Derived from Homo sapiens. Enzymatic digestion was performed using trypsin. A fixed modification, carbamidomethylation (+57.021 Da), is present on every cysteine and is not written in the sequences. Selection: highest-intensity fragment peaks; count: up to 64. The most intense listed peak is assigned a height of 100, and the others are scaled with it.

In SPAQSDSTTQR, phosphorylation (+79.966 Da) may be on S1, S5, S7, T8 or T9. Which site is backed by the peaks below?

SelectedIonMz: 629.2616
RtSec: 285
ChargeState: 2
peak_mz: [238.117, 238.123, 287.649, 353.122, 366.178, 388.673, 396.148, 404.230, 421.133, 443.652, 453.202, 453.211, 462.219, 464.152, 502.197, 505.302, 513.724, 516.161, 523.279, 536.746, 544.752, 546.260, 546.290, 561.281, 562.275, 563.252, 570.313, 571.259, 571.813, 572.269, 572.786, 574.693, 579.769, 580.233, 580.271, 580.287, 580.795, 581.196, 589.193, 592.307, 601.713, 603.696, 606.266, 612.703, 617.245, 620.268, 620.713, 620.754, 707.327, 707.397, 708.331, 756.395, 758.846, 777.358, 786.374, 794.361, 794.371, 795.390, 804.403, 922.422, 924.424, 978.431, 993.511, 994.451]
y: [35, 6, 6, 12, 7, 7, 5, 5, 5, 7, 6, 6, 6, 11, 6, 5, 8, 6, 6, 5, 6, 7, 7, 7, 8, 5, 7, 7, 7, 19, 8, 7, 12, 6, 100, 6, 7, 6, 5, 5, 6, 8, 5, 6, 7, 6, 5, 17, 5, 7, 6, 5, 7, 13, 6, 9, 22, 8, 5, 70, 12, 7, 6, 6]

Supporting ion data: b4 at 464.152, y7 at 794.361 and y8 at 922.422. Fit: S1, not S5. Fits S1, not S7: b4 at 464.152, y7 at 794.361 and y8 at 922.422. The modification must be on S1, not on T8, to fit b4 at 464.152, y7 at 794.361 and y8 at 922.422. With the modification at S1, the peptide reads S[+79.9663]PAQSDSTTQR.

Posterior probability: 99%
Interpreted peaks: y3 (404.23), y5 (592.31), y6 (707.33), y7 (794.36), y8 (922.42), b4 (464.15), y5-H2O^2+ (287.65), y7-H2O^2+ (388.67), y8-NH3^2+ (453.20), y10-H2O^2+ (536.75), b3-H3PO4 (238.12), b4-H3PO4 (366.18), b5-H3PO4 (453.21), precursor-H3PO4^2+ (580.27), precursor-NH3^2+ (620.75)